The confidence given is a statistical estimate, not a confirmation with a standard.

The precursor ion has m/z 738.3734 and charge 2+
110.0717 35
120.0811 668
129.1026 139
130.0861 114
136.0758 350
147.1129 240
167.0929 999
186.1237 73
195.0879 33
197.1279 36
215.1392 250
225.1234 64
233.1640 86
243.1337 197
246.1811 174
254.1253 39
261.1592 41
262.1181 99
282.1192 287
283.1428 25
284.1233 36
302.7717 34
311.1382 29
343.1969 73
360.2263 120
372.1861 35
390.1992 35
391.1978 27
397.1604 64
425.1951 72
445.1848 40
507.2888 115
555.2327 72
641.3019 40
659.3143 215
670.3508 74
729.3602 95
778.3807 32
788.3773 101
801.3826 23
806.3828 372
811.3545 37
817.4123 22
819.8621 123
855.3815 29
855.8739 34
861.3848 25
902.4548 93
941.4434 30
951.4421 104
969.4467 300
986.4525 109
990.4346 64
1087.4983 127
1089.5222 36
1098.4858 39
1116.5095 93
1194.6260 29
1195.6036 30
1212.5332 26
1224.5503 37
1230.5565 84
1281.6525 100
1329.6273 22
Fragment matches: 110.0717 imm H, 120.0811 imm F, 129.1026 y1-H2O+, 130.0861 y1-NH3+, 136.0758 imm Y, 147.1129 y1+, 167.0929 a1+, 197.1279 int(TL-H2O), 215.1392 int(TL), 233.1640 int(LF-CO), 246.1811 y2+, 254.1253 a2+, 261.1592 int(LF), 262.1181 int(FN), 282.1192 b2+, 283.1428 int(FY-CO), 311.1382 int(FY), 343.1969 y3-NH3+, 360.2263 y3+, 445.1848 b3+, 507.2888 y4+, 641.3019 b5-H2O+, 659.3143 b5+, 670.3508 y5+, 729.3602 prec-H2O++, 788.3773 b6-H2O+, 806.3828 b6+, 951.4421 b7-H2O+, 969.4467 b7+, 1116.5095 b8+, 1194.6260 y9+, 1230.5565 b9+, 1281.6525 y10+, 1329.6273 b10+
Matches: {"H[+57.0215]SYTLFYFNVK": "75%", "[+57.0215]-HSYTLFYFNVK": "10%"}
The doubt is over which residue is modified.
Protein: Glutathione S-transferase S1 (GstS1, P41043) | Residues: 48-58 | Protein's organism: Drosophila melanogaster | Observed mass: 1474.732 Da

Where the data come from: The analysed material came from Drosophila melanogaster. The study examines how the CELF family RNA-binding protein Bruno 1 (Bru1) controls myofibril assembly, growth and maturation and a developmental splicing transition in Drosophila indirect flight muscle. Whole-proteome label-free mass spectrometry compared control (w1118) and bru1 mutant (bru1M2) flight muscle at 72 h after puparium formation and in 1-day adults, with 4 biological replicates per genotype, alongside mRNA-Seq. Experimental condition: material: flight muscle. For digestion, trypsin was used. Peptides were fragmented with HCD and the spectra were recorded on Q Exactive HF.